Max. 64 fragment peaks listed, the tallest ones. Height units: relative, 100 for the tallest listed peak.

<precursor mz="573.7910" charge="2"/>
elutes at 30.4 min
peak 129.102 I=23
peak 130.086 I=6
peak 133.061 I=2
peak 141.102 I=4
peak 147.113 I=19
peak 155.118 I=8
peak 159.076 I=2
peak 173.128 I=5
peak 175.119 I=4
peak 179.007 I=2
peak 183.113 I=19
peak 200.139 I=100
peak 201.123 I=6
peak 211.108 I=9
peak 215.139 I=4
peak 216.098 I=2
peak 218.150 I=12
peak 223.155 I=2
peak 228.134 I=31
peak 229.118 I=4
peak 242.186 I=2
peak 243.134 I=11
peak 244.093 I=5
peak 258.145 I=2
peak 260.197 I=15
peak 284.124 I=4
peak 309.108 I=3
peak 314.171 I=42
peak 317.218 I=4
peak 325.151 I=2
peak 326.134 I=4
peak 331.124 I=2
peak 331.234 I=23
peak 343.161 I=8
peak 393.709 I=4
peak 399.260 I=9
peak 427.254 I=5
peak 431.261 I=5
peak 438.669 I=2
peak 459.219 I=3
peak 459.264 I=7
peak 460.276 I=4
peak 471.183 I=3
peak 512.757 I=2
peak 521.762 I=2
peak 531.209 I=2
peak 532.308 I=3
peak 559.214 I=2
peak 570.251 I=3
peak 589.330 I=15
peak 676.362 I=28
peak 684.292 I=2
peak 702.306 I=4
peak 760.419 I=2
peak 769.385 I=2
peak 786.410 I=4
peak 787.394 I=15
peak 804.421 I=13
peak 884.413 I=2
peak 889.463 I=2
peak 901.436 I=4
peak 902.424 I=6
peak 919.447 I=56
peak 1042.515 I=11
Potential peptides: {"NLDQSGTNVAK": "99%"}
Modifications: none; Molecular formula: C46H79N15O19; Intensity explained: 64%; Backbone bonds with an ion: 9 of 10; Neutral mass: 1145.567 Da; Residues whose order the peaks leave open: N1-L2
What each peak is: 147.113 -> y1 +K, 218.150 -> y2 +A, 317.218 -> y3 +V, 431.261 -> y4 +N, 532.308 -> y5 +T, 589.330 -> y6 +G, 676.362 -> y7 +S, 804.421 -> y8 +Q, 919.447 -> y9 +D, 228.134 -> b2 +NL, 343.161 -> b3 +D, 129.102 -> y1-H2O, 130.086 -> y1-NH3, 201.123 -> y2-NH3, 258.145 -> y5-NH3 2+, 786.410 -> y8-H2O, 787.394 -> y8-NH3, 393.709 -> y8-H2O 2+, 901.436 -> y9-H2O, 902.424 -> y9-NH3, 211.108 -> b2-NH3, 325.151 -> b3-H2O, 326.134 -> b3-NH3, 200.139 -> a2, 159.076 -> int. GT, 216.098 -> int. QS, 229.118 -> int. LD, 244.093 -> int. DQ, 331.124 -> int. DQS

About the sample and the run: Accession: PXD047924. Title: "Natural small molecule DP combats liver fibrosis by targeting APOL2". Material from Homo sapiens was analysed. Sample conditions: strain: LX-2; material: hepatic stellate cell lysate (in vitro labeling); comparison: 10 µM DP-PT probe versus 10 µM DP-PT probe plus 50 µM DP. The protein sample was treated with trypsin for digestion. Setup: Q Exactive, HCD.